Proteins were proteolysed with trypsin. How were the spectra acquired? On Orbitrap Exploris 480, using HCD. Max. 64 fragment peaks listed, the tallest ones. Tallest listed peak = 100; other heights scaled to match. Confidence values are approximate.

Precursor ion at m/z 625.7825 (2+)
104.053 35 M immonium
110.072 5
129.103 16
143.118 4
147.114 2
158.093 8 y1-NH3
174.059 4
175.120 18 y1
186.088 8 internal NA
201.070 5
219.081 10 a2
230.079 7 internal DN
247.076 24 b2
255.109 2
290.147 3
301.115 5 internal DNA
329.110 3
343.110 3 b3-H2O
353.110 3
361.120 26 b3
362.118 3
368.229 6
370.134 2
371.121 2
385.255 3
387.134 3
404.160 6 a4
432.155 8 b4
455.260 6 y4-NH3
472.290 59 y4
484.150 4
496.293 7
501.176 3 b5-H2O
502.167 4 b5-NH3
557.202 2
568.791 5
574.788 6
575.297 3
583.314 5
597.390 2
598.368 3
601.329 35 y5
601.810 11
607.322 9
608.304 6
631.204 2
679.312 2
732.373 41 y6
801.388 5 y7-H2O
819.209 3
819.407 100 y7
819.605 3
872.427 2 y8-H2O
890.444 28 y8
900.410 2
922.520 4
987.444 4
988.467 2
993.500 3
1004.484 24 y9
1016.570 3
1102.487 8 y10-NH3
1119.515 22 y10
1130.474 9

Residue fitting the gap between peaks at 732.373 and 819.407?
Delta = 87.034; match: serine (S) (residue mass 87.032).

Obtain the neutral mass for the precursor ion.
Mass (neutral) 1249.550 Da, computed as (m/z − 1.00728) × 2.

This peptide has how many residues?
11 residues long.

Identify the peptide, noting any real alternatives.
MDNASMEPTVR
Probability: 0.99
Other possibilities: none

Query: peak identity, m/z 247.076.
Ion b2 is the peak at m/z 247.076: the first 2 residues (MD), charge 1+.

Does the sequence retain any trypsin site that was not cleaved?
Missed sites: 0.

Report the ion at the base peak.
m/z 819.407 represents y7, namely the last 7 residues (SMEPTVR), charge 1+.